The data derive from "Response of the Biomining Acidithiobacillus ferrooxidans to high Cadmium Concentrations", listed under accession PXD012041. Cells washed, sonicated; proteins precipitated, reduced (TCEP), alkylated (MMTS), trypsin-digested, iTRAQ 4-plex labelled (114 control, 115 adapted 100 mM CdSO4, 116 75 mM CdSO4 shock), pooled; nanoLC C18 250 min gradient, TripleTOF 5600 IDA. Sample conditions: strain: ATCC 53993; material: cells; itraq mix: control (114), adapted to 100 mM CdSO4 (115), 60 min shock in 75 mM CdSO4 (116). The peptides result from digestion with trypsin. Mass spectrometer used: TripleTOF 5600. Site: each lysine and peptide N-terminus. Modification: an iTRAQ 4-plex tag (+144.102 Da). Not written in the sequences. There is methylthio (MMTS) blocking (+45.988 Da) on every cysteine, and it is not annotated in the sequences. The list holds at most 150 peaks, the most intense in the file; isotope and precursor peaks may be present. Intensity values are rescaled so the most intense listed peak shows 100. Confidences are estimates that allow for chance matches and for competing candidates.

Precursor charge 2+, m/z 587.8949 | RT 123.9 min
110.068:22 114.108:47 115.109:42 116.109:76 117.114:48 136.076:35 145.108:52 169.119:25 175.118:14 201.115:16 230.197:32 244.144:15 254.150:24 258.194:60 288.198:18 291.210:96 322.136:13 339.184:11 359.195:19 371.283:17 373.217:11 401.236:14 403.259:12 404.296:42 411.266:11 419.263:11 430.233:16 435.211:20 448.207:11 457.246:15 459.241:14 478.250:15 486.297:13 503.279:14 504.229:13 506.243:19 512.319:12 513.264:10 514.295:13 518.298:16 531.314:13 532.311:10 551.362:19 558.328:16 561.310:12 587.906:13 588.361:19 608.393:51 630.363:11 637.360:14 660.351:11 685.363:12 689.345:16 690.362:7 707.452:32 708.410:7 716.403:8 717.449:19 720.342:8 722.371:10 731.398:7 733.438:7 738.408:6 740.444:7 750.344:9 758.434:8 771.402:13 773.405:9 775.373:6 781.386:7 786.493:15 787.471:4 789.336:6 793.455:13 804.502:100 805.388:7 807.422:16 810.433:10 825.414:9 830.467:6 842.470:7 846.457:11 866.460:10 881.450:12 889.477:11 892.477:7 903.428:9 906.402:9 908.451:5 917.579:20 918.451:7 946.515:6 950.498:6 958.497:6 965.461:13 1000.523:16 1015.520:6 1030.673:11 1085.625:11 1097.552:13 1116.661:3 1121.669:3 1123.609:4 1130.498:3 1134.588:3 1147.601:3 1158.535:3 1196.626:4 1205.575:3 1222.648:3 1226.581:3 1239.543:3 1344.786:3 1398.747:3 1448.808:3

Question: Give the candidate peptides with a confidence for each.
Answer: LIPVGFLK (very high)

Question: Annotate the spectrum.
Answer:
* 114.108 = reporter
* 115.109 = reporter
* 116.109 = reporter
* 117.114 = reporter
* 145.108 = cleaved tag
* 230.197 = a1
* 254.150 = internal PVG
* 258.194 = b1
* 291.210 = y1
* 371.283 = b2
* 404.296 = y2
* 514.295 = internal PVGFL
* 551.362 = y3
* 608.393 = y4
* 707.452 = y5
* 787.471 = y6-NH3
* 804.502 = y6
* 917.579 = y7